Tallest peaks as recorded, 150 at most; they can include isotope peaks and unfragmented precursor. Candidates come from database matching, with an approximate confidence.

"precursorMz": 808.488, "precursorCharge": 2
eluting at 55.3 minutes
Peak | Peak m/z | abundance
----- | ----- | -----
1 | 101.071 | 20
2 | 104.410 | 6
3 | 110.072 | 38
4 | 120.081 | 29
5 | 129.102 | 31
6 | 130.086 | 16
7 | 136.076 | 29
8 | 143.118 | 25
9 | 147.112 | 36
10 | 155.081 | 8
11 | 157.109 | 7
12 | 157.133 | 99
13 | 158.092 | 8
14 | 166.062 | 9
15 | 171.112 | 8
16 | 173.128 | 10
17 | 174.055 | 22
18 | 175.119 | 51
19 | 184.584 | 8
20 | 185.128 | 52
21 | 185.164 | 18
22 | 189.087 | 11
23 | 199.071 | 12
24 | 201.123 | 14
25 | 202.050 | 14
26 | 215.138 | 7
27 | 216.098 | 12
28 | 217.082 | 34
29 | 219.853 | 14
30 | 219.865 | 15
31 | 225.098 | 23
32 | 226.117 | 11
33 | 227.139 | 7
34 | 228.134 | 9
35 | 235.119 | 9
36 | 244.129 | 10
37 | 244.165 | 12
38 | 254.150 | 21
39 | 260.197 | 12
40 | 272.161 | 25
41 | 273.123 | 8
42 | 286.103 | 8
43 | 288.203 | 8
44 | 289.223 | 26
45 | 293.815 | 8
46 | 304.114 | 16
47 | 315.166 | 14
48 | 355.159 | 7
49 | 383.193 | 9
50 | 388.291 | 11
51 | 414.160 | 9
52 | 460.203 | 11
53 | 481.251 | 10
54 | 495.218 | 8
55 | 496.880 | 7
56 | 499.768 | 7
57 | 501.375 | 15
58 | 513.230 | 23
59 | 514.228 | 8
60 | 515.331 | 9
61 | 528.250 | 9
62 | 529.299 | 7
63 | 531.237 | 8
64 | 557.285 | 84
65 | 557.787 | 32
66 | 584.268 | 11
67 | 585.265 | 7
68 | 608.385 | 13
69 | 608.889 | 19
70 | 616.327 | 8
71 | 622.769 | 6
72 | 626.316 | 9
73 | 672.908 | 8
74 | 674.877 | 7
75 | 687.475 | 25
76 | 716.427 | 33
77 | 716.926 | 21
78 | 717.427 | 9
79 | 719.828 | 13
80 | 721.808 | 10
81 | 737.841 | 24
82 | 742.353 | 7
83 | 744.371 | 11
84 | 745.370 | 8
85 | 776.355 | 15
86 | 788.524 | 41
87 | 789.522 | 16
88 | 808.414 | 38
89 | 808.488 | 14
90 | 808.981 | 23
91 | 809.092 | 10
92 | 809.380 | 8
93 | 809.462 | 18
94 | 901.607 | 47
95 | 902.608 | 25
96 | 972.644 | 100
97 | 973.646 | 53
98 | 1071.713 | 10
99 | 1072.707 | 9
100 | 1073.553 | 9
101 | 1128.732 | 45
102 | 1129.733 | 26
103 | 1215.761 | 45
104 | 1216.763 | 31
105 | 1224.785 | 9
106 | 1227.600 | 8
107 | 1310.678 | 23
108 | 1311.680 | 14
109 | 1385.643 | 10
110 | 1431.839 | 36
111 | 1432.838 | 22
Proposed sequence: AISESGVALTSVLVK(+14.02)K, 90%
Mods: methylation on K15; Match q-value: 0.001; Neutral mass: 1614.961 Da; Residues the ladder does not order: A1-I2, S11-V12
Labelled peaks: y_1 (147.112), y_2 (289.223), y_3 (388.291), y_4 (501.375), y_6 (687.475), y_7 (788.524), y_8 (901.607), y_9 (972.644), y_10 (1071.713), y_11 (1128.732), y_12 (1215.761), y_12++ (608.385), y_13++ (672.908), y_14 (1431.839), y_14++ (716.427), b_2 (185.128), b_3 (272.161), y_1-H2O (129.102), y_1-NH3 (130.086), b_3-H2O (254.150), b_4-H2O (383.193), b_7-H2O (626.316), a_2 (157.133), a_3 (244.165), precursor++ (808.488), internal VA-CO (143.118), internal VA (171.112), internal IS-CO (173.128), internal TS (189.087), internal SE-H2O (199.071), internal IS (201.123), internal LT (215.138), internal SE (217.082), internal SGV-H2O (226.117), internal GVA (228.134), internal SGV (244.129), internal SES-H2O (286.103), internal SES (304.114), internal SGVA (315.166), y_12++ isotope (608.889), y_14++ isotope (716.926), y_14++ 2nd isotope (717.427), y_7 isotope (789.522), y_8 isotope (902.608), y_9 isotope (973.646), y_10 isotope (1072.707), y_11 isotope (1129.733), y_12 isotope (1216.763), y_14 isotope (1432.838)

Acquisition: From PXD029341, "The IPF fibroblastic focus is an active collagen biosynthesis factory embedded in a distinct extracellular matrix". Species sampled: Homo sapiens. The protease used was trypsin. Precursors were fragmented using HCD; instrument: Q Exactive HF.